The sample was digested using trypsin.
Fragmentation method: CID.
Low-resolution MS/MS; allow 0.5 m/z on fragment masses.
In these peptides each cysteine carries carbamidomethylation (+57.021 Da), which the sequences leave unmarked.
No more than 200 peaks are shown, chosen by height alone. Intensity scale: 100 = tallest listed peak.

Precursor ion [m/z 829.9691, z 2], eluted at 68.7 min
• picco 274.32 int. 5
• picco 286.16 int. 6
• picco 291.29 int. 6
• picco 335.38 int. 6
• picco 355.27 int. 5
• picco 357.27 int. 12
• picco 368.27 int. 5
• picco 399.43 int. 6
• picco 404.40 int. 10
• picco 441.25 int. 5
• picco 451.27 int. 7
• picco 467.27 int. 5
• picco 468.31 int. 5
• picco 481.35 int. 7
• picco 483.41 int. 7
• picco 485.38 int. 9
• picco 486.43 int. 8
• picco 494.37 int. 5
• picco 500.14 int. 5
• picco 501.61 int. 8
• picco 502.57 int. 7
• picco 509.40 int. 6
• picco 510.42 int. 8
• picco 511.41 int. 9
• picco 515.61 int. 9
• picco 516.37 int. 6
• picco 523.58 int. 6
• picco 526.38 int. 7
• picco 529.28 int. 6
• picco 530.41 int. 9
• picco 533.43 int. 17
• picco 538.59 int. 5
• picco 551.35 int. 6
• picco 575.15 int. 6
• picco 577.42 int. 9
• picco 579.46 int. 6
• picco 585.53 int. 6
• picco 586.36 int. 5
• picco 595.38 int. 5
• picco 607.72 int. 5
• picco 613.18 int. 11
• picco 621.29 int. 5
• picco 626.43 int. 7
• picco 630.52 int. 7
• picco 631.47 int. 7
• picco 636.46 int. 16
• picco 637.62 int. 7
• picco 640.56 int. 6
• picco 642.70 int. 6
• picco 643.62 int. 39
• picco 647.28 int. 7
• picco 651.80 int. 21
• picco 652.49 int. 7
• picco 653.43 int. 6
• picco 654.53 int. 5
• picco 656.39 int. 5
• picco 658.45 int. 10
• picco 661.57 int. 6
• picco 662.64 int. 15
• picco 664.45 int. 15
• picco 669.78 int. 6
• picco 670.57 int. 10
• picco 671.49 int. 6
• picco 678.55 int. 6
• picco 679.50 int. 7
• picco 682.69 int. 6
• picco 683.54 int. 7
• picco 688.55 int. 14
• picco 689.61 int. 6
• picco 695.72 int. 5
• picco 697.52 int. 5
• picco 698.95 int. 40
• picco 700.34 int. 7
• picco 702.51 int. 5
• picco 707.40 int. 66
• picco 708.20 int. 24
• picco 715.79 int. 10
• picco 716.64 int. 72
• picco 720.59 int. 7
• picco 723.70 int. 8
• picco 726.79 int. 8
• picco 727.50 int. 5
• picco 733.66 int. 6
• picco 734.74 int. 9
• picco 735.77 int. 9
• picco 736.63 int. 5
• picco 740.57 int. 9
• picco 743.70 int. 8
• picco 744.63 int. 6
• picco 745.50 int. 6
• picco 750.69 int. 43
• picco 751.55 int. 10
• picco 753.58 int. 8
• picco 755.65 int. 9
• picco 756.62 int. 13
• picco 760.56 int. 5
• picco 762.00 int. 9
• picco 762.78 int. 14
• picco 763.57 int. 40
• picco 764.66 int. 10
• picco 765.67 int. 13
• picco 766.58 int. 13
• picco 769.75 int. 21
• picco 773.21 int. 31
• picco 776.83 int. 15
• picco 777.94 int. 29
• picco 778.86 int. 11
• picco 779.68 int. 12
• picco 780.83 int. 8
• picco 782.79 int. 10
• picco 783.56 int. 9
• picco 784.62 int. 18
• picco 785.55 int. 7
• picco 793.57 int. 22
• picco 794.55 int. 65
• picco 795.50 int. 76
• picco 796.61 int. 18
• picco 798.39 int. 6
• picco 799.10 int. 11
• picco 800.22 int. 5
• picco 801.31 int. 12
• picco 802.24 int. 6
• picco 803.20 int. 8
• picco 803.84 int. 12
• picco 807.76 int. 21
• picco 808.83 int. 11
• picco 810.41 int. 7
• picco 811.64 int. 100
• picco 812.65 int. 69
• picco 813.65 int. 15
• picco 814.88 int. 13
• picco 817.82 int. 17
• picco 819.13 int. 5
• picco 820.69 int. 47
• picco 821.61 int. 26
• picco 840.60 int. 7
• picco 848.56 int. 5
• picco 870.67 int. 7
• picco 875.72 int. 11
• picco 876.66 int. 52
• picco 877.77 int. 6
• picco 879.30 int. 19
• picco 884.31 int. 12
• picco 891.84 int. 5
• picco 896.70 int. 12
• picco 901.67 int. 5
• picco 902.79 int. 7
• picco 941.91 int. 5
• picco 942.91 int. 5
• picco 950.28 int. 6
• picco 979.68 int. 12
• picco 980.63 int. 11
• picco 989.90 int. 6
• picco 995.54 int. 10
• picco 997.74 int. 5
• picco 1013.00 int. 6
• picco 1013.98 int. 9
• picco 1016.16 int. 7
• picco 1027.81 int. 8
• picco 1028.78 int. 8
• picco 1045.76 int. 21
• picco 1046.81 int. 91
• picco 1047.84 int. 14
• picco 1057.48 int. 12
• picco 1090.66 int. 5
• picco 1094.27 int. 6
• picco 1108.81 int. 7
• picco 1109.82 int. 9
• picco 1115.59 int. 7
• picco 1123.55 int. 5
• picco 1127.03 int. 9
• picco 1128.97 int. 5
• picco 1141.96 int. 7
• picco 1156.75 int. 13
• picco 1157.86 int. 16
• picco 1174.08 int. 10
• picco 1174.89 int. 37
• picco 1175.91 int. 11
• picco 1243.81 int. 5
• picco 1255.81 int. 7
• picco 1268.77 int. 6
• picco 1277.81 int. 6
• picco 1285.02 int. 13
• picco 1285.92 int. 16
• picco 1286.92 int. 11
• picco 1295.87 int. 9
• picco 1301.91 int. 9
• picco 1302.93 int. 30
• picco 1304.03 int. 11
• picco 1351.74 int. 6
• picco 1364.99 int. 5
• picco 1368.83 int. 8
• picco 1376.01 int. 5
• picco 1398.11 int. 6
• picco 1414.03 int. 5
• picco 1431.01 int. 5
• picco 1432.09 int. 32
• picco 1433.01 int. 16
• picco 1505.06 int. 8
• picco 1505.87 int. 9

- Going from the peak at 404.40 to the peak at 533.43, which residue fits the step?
  The gap amounts to 129.03; the matching residue is glutamate (E) at residue mass 129.04.

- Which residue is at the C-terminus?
  K, that is, lysine.

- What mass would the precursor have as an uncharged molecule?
  Neutral mass = 2 × (m/z − 1.00728) = 1657.924 Da.

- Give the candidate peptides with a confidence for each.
  NIEQQGLLTEELK[Label:13C(6)15N(2)]K[Label:13C(6)15N(2)], 99%

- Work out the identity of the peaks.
  y2-NH3 = 274.32 | y2 = 291.29 | b3 = 357.27 | y3 = 404.40 | b4-H2O = 467.27 | b4-NH3 = 468.31 | b4 = 485.38 | y4 = 533.43 | a5 = 585.53 | b5-H2O = 595.38 | b6-H2O = 652.49 | y5 = 662.64 | b6 = 670.57 | y12(2+) = 716.64 | y6 = 763.57 | y6 isotope = 764.66 | y13(2+) = 773.21 | parent-H2O(2+) = 820.69 | y7 = 876.66 | y7 isotope = 877.77 | b8 = 896.70 | b9-H2O = 979.68 | b9 = 997.74 | y9-H2O = 1028.78 | y9 = 1046.81 | y9 isotope = 1047.84 | b10-H2O = 1108.81 | y10-NH3 = 1157.86 | y10 = 1174.89 | y10 isotope = 1175.91 | b11 = 1255.81 | y11-NH3 = 1285.92 | y11-NH3 isotope = 1286.92 | y11 = 1302.93 | y11 isotope = 1304.03 | b12 = 1368.83 | y12-H2O = 1414.03 | y12 = 1432.09 | y12 isotope = 1433.01 | b13 = 1505.06 | b13 isotope = 1505.87

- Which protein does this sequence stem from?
  S1 RNA binding domain protein (NWMN_1969, A0A0H3KHW5), residues 75 to 88.